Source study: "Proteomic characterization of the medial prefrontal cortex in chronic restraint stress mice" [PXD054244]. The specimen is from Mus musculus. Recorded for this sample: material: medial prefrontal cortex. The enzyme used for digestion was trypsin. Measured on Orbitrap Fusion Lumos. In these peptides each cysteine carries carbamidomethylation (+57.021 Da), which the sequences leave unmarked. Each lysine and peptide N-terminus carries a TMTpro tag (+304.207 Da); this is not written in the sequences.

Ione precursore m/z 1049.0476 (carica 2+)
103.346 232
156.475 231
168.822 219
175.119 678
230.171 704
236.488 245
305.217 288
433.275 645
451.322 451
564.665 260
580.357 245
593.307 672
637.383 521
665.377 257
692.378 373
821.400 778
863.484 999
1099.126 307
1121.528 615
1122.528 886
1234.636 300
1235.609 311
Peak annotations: {"y1+ +K": 451.322, "y3+ +GE": 637.383, "y5+ +PE": 863.484, "b1+ +Q": 433.275, "b2+ +C": 593.307, "b3+ +V": 692.378, "b7+": 1121.528, "tag ion": 305.217}
Sequence: QCVENADLPEGEK
Assignment confidence: 99%
Formula: C76[13C]14H147N19[15N]4O31S
Precursor mass error: +4.8 ppm
Share of listed intensity explained: 45%
Bond coverage: 7 of 12
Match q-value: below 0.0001
From protein: 26S proteasome non-ATPase regulatory subunit 1 (Psmd1, Q3TXS7)
Organism: Mus musculus
Precursor neutral mass: 2096.081 Da
Order not shown by the fragments: E4-D7, P9-E10, G11-E12